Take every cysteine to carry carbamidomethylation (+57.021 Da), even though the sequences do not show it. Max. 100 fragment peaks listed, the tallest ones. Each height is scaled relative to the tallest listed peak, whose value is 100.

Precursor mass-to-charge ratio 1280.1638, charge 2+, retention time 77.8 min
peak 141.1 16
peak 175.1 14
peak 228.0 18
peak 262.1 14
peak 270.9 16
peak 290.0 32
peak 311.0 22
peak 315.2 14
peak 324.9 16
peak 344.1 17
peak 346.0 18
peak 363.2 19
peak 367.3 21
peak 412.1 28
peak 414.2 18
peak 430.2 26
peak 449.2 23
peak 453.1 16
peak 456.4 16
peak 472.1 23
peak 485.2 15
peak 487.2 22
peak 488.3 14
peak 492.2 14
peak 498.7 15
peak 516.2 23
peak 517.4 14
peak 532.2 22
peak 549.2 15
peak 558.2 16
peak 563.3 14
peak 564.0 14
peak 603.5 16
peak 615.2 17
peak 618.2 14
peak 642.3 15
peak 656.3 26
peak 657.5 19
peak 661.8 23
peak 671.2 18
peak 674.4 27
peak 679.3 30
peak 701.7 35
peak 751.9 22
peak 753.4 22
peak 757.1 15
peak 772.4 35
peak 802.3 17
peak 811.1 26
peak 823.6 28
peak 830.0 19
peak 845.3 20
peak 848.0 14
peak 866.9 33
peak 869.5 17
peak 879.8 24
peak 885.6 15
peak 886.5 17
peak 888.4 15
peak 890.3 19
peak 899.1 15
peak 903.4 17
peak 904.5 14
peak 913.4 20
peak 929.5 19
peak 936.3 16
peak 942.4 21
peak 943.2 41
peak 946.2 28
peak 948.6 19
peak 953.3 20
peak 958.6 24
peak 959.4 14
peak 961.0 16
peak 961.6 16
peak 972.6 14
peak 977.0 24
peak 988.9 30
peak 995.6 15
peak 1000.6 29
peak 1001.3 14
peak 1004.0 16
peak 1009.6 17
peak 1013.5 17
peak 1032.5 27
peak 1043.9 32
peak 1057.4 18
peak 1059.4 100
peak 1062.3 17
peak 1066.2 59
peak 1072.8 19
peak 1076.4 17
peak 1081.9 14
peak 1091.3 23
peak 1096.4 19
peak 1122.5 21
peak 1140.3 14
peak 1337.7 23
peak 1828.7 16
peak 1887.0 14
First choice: AAATDMLGNTLVTIQTGEAGKQVNR
Assignment confidence: 99%
Other contenders: none
Molecular formula: C106H183N33O38S | Share of listed intensity explained: 21% | Cleavages seen: 8 of 24 | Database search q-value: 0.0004 | Observed mass: 2558.313 Da | Order not fixed by the main ion series: A1-T4, M6-L7, G8-N9, T10-T16, G17-E18, A19-K21, Q22-N24
Peaks accounted for:
- y1, 175.1
- b4, 315.2
- b5-H2O, 412.1
- b5, 430.2
- y4, 516.2
- b7-H2O, 656.3
- b7, 674.4
- y13 2+ or y6, 701.7
- y7, 772.4
- b9, 845.3
- b10-NH3, 929.5
- y18 2+, 943.2
- y9, 958.6
- b11 or y10, 1059.4

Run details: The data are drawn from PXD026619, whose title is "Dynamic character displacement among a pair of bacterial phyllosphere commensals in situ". Species listed for the study: Rhizobium sp. Leaf68 and Sphingomonas sp. Leaf257. The digestion used trypsin. Recorded with HCD fragmentation (instrument: Orbitrap Fusion). Low-resolution MS/MS; allow 0.5 m/z on fragment masses.